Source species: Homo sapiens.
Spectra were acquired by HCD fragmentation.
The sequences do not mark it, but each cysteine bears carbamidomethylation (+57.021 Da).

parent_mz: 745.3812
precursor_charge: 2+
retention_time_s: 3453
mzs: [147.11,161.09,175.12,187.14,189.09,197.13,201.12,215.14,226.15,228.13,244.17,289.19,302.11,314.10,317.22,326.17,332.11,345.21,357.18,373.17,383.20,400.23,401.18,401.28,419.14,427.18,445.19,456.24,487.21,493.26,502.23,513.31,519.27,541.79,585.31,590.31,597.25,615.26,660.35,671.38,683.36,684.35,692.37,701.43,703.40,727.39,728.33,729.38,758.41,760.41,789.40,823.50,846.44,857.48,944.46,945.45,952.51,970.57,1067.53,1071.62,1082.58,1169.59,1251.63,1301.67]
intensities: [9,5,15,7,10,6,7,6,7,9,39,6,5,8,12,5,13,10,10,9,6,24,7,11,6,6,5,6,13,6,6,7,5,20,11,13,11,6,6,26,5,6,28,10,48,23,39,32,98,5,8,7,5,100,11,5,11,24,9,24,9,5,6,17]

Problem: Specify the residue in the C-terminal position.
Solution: R (arginine).

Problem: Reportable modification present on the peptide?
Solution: Yes, list deamidation on N3.

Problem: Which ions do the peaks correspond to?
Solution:
a2+: 161.09
y1+: 175.12
internal-TI-CO: 187.14
b2+: 189.09
internal-TI-H2O: 197.13
internal-TI: 215.14
internal-TN[+0.9840]D-H2O: 314.10
internal-TN[+0.9840]D: 332.11
y3-NH3+: 383.20
y3+: 400.23
b4+: 419.14
internal-N[+0.9840]DTI: 445.19
y4+: 513.31
y11-NH3++: 585.31
b6-H2O+: 615.26
y6+: 671.38
y7+: 758.41
y8+: 857.48
y9+: 970.57
y10+: 1071.62
y12+: 1301.67

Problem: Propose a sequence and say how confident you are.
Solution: STN[+0.9840]DTIVSGTLPQR (firm)

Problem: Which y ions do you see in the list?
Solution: y1, y3, y4, y6, y7, y8, y9, y10 and y12.

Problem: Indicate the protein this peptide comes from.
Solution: Fatty acid synthase (FASN, P49327), residues 2074 to 2087.

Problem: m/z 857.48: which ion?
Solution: The signal at m/z 857.48 corresponds to y8+, namely the last 8 residues (VSGTLPQR), charge 1+.

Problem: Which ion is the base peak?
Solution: The m/z 857.48 peak is y8+, meaning the last 8 residues (VSGTLPQR), charge 1+.